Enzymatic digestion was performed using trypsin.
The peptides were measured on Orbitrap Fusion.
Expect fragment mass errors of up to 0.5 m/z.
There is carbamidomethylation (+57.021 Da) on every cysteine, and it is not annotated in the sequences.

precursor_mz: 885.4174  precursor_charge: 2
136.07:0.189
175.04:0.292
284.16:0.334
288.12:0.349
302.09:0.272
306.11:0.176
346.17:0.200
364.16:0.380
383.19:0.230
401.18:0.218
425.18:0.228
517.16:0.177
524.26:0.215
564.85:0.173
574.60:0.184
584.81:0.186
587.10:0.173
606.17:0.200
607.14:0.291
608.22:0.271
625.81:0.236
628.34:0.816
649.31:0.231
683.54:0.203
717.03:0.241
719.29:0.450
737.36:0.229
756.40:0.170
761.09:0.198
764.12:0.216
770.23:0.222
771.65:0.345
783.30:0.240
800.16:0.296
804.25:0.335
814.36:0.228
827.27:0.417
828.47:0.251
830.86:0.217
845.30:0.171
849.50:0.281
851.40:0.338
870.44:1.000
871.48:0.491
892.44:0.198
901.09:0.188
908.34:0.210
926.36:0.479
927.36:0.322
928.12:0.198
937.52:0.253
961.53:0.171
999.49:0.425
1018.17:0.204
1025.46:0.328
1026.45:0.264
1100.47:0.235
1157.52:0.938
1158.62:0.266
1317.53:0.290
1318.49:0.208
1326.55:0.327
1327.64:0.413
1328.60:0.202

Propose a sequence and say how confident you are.
ASFFCGTEGGQPATIAR
Est. probability: 0.99

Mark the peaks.
y1 (175.04); y6 (628.34); y7 (756.40); y9 (870.44); y10 (999.49); y11 (1100.47); y12 (1157.52); y13 (1317.53); b3 (306.11); b3-18 (288.12); a4 (425.18); y9 M+1 (871.48); y12 M+1 (1158.62); y13 M+1 (1318.49)

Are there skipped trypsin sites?
No missed cleavages.

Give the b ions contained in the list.
b3.

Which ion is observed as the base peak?
m/z 870.44 represents y9, namely the last 9 residues (GGQPATIAR), charge 1+.

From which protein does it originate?
Uncharacterized protein (Tery_2048, Q113N5), residues 36 to 52.